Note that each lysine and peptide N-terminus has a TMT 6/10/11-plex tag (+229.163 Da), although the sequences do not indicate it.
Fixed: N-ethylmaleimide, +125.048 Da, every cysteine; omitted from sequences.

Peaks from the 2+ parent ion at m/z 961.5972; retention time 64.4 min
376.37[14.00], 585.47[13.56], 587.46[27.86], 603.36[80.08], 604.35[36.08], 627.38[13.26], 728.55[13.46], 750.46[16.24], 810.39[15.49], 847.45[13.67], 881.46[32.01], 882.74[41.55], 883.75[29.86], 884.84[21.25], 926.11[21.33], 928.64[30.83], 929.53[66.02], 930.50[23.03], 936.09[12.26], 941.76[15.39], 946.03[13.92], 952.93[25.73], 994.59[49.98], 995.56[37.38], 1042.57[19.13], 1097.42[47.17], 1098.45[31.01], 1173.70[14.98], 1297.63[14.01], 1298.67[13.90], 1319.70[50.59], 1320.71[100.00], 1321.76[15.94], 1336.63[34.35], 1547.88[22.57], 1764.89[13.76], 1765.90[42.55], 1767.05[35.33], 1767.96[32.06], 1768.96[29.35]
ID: KYMLPLDNLK
Conf.: high, 99%
Next best: nothing close
Formula: C81[13C]12H155N16[15N]3O21S; Matched intensity: 33%; Cleavages seen: 6 of 9; Residues the ladder does not order: P5-D7, N8-L9
Labelled peaks:
- y(1), 376.37
- y(3)-H2O, 585.47
- b(1), 587.46
- y(3), 603.36
- y(3) isotope, 604.35
- b(2), 750.46
- b(3), 881.46
- y(6), 928.64
- b(4), 994.59
- b(4) isotope, 995.56
- b(7), 1319.70

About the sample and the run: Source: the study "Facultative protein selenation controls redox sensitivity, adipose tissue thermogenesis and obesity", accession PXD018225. Sample organism: Mus musculus. Protease for the digest: trypsin. Mass spectrometer LTQ Orbitrap Velos, fragmentation CID. Fragments were measured at unit resolution, so match them within 0.5 m/z.